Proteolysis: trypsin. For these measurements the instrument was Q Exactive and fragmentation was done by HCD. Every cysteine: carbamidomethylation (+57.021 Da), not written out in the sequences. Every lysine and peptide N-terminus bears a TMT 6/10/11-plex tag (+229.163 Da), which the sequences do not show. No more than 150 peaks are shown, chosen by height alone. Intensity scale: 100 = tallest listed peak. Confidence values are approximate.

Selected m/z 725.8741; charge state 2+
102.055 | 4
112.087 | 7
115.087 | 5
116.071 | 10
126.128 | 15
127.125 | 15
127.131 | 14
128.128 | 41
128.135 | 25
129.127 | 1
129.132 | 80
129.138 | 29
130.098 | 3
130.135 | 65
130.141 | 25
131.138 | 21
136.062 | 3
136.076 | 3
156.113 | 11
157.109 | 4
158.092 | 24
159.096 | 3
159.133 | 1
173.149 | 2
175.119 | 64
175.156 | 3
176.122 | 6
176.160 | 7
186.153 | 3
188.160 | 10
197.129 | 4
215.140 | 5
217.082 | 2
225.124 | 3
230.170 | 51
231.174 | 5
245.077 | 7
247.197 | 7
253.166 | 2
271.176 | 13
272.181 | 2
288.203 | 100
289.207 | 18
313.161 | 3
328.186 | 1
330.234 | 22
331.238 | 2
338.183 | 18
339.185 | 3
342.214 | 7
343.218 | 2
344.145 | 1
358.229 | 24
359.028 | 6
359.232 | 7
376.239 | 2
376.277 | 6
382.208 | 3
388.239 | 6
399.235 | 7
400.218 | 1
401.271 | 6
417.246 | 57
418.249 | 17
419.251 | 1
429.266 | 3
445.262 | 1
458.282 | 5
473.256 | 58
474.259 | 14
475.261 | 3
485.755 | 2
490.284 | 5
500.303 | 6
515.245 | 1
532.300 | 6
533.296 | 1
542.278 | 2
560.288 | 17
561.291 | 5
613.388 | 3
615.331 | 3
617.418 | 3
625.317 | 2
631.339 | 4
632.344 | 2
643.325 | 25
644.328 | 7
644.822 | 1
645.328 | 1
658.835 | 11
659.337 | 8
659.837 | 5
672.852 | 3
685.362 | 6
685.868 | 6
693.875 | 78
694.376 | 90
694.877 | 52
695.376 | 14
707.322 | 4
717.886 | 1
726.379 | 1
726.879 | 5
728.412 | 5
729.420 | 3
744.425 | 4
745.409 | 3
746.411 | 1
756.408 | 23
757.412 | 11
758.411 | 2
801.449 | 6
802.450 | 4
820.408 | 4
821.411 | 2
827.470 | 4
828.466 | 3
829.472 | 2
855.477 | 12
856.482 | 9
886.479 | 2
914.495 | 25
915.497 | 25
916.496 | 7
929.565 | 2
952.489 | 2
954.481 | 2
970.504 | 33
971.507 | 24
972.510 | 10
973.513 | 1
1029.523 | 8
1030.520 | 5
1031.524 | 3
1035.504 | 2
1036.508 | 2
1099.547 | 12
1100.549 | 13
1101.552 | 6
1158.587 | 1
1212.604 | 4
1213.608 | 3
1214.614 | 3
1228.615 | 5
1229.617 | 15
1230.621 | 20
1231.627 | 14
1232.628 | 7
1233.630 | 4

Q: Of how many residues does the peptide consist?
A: 10 residues in total.

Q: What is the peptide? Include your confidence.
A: QDSM[Oxidation]LVDELR (confident)

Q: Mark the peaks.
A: 288.203 is y2, 694.376 is parent-CH4SO²⁺ 13C, 129.132 is reporter, 693.875 is parent-CH4SO²⁺, 130.135 is reporter, 175.119 is y1, 473.256 is b2, 417.246 is y3, 694.877 is parent-CH4SO²⁺ 13C2, 230.170 is tag ion, 128.128 is reporter, 970.504 is b7-CH4SO, 129.138 is reporter, 130.141 is reporter, 643.325 is b4-CH4SO, 914.495 is y8-CH4SO, 915.497 is y8-CH4SO 13C, 128.135 is reporter, 158.092 is y1-NH3, 358.229 is b1, 971.507 is b7-CH4SO 13C, 756.408 is b5-CH4SO, 330.234 is a1, 131.138 is reporter, 289.207 is y2 13C, 418.249 is y3 13C, 560.288 is b3, 126.128 is reporter, 127.125 is reporter, 695.376 is parent-CH4SO²⁺ 13C3, 127.131 is reporter, 474.259 is b2 13C, 271.176 is y2-NH3, 1100.549 is b8-CH4SO 13C, 1099.547 is b8-CH4SO, 855.477 is b6-CH4SO, 757.412 is b5-CH4SO 13C, 972.510 is b7-CH4SO 13C2, 856.482 is b6-CH4SO 13C, 1029.523 is y9-CH4SO, 399.235 is y3-H2O, 644.328 is b4-CH4SO 13C, 112.087 is imm. R-NH3, 916.496 is y8-CH4SO 13C2, 359.232 is b1 13C, 176.122 is y1 13C, 1101.552 is b8-CH4SO 13C2, 231.174 is tag ion 13C, 561.291 is b3 13C, 1030.520 is y9-CH4SO 13C, 744.425 is y6, 707.322 is b4, 157.109 is y1-H2O, 631.339 is y5, 102.055 is imm. E, 820.408 is b5, 475.261 is b2 13C2, 1031.524 is y9-CH4SO 13C2, 159.096 is y1-NH3 13C, 272.181 is y2-NH3 13C, 542.278 is b3-H2O, 821.411 is b5 13C, 331.238 is a1 13C, 758.411 is b5-CH4SO 13C2, 632.344 is y5 13C, 129.127 is reporter, 400.218 is y3-NH3, 344.145 is int VDE, 645.328 is b4-CH4SO 13C2, 445.262 is a2, 328.186 is int LVD, 419.251 is y3 13C2, 515.245 is y4-NH3, 973.513 is b7-CH4SO 13C3

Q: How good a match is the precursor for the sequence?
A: The computed m/z is 725.8741; the error is therefore 0.0 ppm.

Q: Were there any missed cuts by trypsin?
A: It has none.

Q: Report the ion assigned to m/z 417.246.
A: The ion observed at m/z 417.246 is y3. It represents the last 3 residues (ELR), charge 1+.